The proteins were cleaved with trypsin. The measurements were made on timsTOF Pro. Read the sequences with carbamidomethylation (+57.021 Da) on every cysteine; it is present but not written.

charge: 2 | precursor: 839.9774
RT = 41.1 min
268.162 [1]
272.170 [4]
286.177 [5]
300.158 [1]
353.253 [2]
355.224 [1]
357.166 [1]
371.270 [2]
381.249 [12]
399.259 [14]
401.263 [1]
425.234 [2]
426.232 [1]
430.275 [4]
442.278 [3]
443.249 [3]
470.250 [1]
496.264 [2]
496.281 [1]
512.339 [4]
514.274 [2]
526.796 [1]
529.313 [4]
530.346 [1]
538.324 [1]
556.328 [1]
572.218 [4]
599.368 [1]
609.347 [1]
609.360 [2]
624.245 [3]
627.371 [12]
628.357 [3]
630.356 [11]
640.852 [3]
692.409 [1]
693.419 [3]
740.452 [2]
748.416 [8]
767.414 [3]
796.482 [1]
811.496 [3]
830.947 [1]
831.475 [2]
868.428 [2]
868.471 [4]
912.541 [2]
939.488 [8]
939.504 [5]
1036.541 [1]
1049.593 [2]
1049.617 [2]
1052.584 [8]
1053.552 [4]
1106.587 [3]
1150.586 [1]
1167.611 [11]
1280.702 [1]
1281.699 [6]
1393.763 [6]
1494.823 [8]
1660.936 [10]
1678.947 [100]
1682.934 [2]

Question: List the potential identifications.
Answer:
#1 AITLIDLATHTSGLPR - 90%
#2 AITLLDLATHTSGLPR - 5%

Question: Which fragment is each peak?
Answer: {"272.170": "y2", "442.278": "y4", "529.313": "y5", "630.356": "y6", "767.414": "y7", "868.471": "y8", "939.504": "y9", "470.250": "y9++", "1052.584": "y10", "526.796": "y10++", "1167.611": "y11", "1280.702": "y12", "640.852": "y12++", "1393.763": "y13", "1494.823": "y14", "286.177": "b3", "399.259": "b4", "512.339": "b5", "627.371": "b6", "740.452": "b7", "811.496": "b8", "912.541": "b9", "1049.593": "b10", "1150.586": "y11-NH3", "268.162": "b3-H2O", "381.249": "b4-H2O", "609.360": "b6-H2O", "831.475": "p-NH3++", "1678.947": "p", "300.158": "internal-DLA", "443.249": "internal-TLID"}

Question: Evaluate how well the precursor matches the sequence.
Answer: The mass error is -0.7 ppm, as the calculated m/z is 839.9780.